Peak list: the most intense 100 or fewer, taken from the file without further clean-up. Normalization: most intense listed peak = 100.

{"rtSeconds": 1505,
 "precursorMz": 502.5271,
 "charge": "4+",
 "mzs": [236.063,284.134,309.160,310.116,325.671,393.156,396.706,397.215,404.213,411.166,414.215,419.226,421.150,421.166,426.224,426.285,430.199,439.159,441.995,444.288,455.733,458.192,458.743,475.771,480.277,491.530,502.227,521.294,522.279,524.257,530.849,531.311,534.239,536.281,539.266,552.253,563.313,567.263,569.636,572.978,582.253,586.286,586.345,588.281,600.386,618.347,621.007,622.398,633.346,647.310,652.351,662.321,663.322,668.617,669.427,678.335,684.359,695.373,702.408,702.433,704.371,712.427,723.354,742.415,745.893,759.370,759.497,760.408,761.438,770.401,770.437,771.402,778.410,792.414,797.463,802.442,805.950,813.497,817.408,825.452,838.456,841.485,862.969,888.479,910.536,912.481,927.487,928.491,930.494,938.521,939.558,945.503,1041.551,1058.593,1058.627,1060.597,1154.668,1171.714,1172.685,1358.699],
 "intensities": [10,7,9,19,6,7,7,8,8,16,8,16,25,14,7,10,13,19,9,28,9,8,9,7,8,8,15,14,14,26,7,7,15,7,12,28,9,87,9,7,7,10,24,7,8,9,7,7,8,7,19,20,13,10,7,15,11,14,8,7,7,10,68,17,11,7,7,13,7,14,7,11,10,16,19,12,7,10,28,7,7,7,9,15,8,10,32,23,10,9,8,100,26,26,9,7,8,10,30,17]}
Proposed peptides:
1) [Carbamidomethyl]-VKEGDHIIIGQC[Carbamidomethyl]RPLSK (30%)
2) [Carbamidomethyl]-VKEGDHLIIGQC[Carbamidomethyl]RPLSK (30%)
3) VK[Carbamidomethyl]EGDHIIIGQC[Carbamidomethyl]RPLSK (5%)
4) none of these (35%)
Precursor neutral mass: 2006.079 Da
Fragment ions under the best match: 310.116 internal GDH, 397.215 b3-NH3, 430.199 internal KEGD, 439.159 internal EGDH, 444.288 y4, 502.227 internal GQC[Carbamidomethyl]R, 521.294 y9-NH3²⁺, 586.286 b5, 586.345 y10²⁺, 600.386 y5, 621.007 b16³⁺, 702.408 y12-H2O²⁺, 704.371 b12²⁺, 723.354 b6, 742.415 y6-H2O, 760.408 y6, 888.479 y7, 927.487 y8-H2O, 928.491 y8-H2O isotope, 945.503 y8, 1041.551 y9-NH3, 1058.593 y9, 1154.668 y10-NH3

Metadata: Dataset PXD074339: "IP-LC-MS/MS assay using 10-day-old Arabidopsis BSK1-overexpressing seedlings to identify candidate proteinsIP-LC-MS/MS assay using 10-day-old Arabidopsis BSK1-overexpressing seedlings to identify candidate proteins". Sample origin: Arabidopsis thaliana. The peptides result from digestion with trypsin. Acquisition: CID on timsTOF Pro.